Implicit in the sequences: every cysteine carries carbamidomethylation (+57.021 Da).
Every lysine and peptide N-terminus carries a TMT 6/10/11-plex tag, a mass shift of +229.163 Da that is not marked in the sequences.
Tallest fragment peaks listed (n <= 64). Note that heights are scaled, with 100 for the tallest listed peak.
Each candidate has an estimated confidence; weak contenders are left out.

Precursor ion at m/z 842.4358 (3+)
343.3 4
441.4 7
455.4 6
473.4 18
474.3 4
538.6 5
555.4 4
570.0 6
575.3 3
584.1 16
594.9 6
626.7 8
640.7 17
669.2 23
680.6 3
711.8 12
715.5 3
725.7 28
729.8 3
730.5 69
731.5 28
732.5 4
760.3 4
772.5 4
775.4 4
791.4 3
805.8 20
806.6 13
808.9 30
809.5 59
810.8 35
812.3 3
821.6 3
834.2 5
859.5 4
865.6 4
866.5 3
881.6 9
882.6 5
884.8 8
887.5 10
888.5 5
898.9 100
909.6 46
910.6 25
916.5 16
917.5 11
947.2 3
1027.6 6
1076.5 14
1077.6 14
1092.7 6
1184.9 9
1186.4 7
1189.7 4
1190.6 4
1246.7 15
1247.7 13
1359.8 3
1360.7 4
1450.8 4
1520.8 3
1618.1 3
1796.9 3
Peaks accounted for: 473.4: y2, 730.5: y4, 859.5: y5, 916.5: y6, 1076.5: y7, 1189.7: y8, 1246.7: y9, 1359.8: y10, 680.6: y10^2, 760.3: y11^2, 808.9: y12^2, 343.3: b1, 555.4: b3, 715.5: b4, 772.5: b5, 909.6: b6, 584.1: b8^2, 640.7: b9^2, 669.2: b10^2, 725.7: b11^2, 805.8: b12^2, 834.2: b13^2, 898.9: b14^2, 947.2: b15^2, 881.6: a6, 474.3: y2 13C, 731.5: y4 13C, 910.6: b6 13C, 917.5: y6 13C, 1247.7: y9 13C
Call: LLVCGHPCIGLCGEPCPK (0.99)
Modified residues: only the fixed ones; Elemental formula: C103[13C]8H183N27[15N]2O29S4; Precursor mass error: +1.1 ppm; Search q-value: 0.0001; Residues whose order the peaks leave open: L2-V3, P17-K18

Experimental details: Species: Homo sapiens. Digestion of the proteins employed trypsin. For these measurements the instrument was Orbitrap Fusion Lumos and fragmentation was done by CID. Fragments were measured at unit resolution, so match them within 0.5 m/z.